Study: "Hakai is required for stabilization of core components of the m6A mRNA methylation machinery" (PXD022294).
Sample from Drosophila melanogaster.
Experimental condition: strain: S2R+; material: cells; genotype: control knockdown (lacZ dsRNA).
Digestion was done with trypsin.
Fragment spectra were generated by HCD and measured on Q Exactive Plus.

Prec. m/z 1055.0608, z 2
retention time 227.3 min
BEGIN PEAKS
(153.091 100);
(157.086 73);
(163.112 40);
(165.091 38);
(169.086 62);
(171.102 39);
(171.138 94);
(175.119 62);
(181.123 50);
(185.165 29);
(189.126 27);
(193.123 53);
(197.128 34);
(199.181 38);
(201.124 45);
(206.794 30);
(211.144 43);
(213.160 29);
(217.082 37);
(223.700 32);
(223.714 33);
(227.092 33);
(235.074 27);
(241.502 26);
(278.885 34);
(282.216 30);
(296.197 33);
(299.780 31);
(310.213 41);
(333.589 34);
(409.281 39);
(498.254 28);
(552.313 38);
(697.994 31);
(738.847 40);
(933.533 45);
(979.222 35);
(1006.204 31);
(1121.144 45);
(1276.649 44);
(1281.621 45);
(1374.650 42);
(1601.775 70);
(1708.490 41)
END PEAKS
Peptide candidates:
  LPVVVGGLLDVDC[+125.0477]SEDIIK, fairly confident
Chemical formula: C94H157N21O31S
Calculated mass: 2108.1075 Da
Cleavages seen: 5 of 18
Protein match: Clathrin heavy chain (Chc, P29742)
Residues: 813-831
Organism: Drosophila melanogaster
Measured neutral mass: 2108.107 Da
Order not fixed by the main ion series: L1-P2, G6-L8, L9-K19
Assignments: b2 = 211.144, a3 = 282.216, b3 = 310.213, b4 = 409.281, y11 = 1374.650, y14 = 1601.775